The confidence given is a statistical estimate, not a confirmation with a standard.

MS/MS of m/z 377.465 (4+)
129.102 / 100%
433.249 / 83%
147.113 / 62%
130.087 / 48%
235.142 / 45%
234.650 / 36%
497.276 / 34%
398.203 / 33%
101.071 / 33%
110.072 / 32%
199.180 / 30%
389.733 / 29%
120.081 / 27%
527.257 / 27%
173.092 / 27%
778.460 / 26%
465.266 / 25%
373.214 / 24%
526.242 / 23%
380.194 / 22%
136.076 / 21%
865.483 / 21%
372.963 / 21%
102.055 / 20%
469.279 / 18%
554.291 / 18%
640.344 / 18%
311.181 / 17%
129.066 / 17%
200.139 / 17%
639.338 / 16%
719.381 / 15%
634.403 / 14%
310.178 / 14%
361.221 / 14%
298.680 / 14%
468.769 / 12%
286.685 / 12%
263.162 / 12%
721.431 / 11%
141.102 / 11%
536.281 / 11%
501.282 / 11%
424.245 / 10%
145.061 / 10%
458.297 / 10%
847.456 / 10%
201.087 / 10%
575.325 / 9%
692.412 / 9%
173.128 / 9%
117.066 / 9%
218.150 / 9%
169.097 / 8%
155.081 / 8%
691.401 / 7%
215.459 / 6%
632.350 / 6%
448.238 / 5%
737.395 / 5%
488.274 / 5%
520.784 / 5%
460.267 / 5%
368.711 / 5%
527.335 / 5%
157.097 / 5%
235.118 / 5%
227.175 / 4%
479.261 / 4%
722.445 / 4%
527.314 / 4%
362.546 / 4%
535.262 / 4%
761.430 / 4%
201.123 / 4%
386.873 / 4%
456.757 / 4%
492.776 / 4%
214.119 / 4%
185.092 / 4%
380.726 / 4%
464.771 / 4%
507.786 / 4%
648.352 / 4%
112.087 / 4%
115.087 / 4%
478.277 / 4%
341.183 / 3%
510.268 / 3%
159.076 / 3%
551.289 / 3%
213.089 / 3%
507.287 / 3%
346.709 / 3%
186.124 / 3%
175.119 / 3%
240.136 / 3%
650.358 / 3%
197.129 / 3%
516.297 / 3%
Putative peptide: QTKGVGASGSFRLAK [high, 99%]
Molecular formula: C65H111N21O20
Explained peaks: y1-18 129.102, y8^2 433.249, y1 147.113, y1-17 130.087, y10^2 497.276, b4-17 398.203, a1 101.071, y7^2 389.733, imm(F) 120.081, y7 778.460, prec-17^4 373.214, y8 865.483, prec-18^4 372.963, b6-17 554.291, internal GA 129.066, y2-18 200.139, y5 634.403, y6^2 361.221, y9^2 468.769, y6 721.431, y8-18^2 424.245, internal SG 145.061, y12^2 575.325, internal SG-28 117.066, y2 218.150, y10-18^2 488.274, y14^3 460.267, internal GV 157.097, y7-17 761.430, y2-17 201.123, internal GVG 214.119, y7-18^2 380.726, imm(R-17) 112.087, b3-17 341.183, internal AS 159.076, b2-17 213.089, internal KG 186.124

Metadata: Organism(s): Mus musculus. The sample: strain: C57BL/10J; extract: SDS lysate, MED FASP LysC and trypsin digest. For digestion, trypsin was used. Instrument = Q Exactive HF; fragmentation = HCD.